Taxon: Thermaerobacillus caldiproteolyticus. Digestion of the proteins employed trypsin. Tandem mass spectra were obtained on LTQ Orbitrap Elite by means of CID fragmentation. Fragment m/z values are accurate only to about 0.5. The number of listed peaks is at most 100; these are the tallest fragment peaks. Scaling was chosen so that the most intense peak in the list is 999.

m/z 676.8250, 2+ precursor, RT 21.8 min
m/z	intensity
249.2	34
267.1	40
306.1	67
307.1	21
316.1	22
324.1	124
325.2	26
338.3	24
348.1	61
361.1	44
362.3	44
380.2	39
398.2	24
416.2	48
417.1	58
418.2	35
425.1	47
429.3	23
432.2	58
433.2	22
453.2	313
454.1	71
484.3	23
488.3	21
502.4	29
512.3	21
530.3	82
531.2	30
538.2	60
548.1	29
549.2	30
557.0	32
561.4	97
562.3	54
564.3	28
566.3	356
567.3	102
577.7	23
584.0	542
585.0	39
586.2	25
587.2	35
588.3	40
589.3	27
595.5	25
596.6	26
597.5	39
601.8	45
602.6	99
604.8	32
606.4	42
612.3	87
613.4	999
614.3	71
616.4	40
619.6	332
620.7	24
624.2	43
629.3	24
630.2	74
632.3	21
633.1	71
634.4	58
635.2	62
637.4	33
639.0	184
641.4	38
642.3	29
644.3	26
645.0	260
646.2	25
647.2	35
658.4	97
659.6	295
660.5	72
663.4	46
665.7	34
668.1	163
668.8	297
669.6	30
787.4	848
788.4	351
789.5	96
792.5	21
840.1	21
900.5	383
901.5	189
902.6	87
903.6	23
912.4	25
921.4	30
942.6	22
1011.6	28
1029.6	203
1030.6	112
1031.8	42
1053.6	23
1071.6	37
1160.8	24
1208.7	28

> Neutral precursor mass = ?
M = (m/z − 1.00728) × 2 = 1351.635 Da.

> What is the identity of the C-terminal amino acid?
Arginine, R.

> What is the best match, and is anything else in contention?
DAHELPEEKER [very strong, 99%]

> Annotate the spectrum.
306.1: b3-18, 324.1: b3, 425.1: a4, 432.2: y3, 433.2: y3 isotope, 453.2: b4, 454.1: b4 isotope, 561.4: y4, 566.3: b5, 567.3: b5 isotope, 584.0: y9^2+, 619.6: y10^2+, 663.4: b6, 668.1: precursor-18^2+, 787.4: y6, 788.4: y6 isotope, 792.5: b7, 900.5: y7, 901.5: y7 isotope, 921.4: b8, 1011.6: y8-18, 1029.6: y8, 1030.6: y8 isotope

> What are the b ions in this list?
b3, b4, b5, b6, b7 and b8.

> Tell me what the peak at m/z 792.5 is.
The identity of the m/z 792.5 peak is b7: the first 7 residues (DAHELPE), charge 1+.